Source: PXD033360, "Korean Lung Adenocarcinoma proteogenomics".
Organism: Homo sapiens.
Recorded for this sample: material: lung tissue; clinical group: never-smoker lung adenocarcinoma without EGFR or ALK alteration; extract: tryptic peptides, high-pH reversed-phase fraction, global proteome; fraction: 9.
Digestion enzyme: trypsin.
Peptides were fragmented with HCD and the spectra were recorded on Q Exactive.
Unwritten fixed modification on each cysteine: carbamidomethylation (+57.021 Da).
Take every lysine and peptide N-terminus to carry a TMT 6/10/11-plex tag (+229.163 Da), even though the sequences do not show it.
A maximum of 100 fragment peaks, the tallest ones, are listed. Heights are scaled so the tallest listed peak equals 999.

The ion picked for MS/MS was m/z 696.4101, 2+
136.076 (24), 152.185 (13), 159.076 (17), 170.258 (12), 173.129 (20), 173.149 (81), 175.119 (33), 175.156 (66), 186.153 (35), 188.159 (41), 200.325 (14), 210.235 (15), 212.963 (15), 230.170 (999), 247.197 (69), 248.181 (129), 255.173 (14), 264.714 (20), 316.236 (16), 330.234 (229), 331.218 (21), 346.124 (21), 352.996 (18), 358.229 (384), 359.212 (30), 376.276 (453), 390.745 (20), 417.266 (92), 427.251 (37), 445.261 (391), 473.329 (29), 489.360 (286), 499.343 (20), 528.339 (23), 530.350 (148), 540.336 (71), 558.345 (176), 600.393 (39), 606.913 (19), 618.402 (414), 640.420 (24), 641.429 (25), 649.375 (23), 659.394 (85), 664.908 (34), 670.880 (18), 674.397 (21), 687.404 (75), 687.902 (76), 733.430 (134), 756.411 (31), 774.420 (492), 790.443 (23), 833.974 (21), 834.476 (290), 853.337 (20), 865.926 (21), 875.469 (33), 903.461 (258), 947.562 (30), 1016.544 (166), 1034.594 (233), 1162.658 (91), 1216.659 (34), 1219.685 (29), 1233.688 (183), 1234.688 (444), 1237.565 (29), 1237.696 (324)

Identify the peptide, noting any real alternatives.
QSITDELK
ID confidence: 0.99

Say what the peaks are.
{"230.170": "intact tag", "330.234": "a1+", "346.124": "int TDE", "358.229": "b1+", "376.276": "y1+", "417.266": "a2+", "427.251": "b2-H2O+", "445.261": "b2+", "489.360": "y2+", "530.350": "a3+", "540.336": "b3-H2O+", "558.345": "b3+", "600.393": "y3-H2O+", "618.402": "y3+", "659.394": "b4+", "687.404": "precursor-H2O++", "687.902": "precursor-NH3++", "733.430": "y4+", "756.411": "b5-H2O+", "774.420": "b5+", "834.476": "y5+", "875.469": "a6+", "903.461": "b6+", "947.562": "y6+", "1016.544": "b7+", "1034.594": "y7+"}